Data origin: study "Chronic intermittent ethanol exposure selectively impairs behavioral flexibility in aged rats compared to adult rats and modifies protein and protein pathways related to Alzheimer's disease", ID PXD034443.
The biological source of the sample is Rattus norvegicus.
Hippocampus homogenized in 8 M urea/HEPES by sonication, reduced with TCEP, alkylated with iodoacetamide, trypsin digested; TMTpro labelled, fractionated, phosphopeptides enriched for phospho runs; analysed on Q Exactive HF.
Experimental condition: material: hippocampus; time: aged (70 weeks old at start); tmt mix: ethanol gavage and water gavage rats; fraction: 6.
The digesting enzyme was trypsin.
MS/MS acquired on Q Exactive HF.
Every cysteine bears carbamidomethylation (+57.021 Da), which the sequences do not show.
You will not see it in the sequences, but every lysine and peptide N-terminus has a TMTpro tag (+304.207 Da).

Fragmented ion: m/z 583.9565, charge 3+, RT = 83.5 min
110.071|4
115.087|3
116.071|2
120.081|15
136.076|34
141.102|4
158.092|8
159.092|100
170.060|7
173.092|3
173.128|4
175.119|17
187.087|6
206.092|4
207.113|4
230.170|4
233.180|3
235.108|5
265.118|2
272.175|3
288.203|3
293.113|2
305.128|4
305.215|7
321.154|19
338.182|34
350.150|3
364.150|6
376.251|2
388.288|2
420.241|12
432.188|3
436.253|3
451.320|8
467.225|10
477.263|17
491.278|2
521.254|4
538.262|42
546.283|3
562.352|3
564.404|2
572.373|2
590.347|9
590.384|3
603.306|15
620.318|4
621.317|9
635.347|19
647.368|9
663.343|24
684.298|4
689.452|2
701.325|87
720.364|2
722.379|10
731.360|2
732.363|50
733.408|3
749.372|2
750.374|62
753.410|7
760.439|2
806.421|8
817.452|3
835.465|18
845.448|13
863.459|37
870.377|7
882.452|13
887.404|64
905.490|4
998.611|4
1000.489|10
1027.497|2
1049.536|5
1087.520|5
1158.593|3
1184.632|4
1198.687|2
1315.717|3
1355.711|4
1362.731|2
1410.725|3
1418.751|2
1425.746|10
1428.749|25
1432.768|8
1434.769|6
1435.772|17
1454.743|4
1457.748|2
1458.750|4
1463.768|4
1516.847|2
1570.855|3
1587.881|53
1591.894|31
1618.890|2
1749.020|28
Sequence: DGWSLWYAEYR (99%)
Formula: C77[13C]7H113N17[15N]2O22
Calculated mass: 1748.8483 Da
Neutral mass: 1748.848 Da
Stretches of unproven order: none
Matched peaks: 175.119 -> y1, 338.182 -> y2, 467.225 -> y3, 538.262 -> y4, 701.325 -> y5, 887.404 -> y6, 1000.489 -> y7, 1087.520 -> y8, 420.241 -> b1, 477.263 -> b2, 663.343 -> b3, 750.374 -> b4, 863.459 -> b5, 1049.536 -> b6, 158.092 -> y1-NH3, 321.154 -> y2-NH3, 684.298 -> y5-NH3, 870.377 -> y6-NH3, 732.363 -> b4-H2O, 845.448 -> b5-H2O, 635.347 -> a3, 722.379 -> a4, 835.465 -> a5, 207.113 -> internal YA-CO, 235.108 -> internal YA, 265.118 -> internal EY-CO, 293.113 -> internal EY, 350.150 -> internal WY, 364.150 -> internal YAE, 136.076 -> Imm-Y, 159.092 -> Imm-W, 305.215 -> whole tag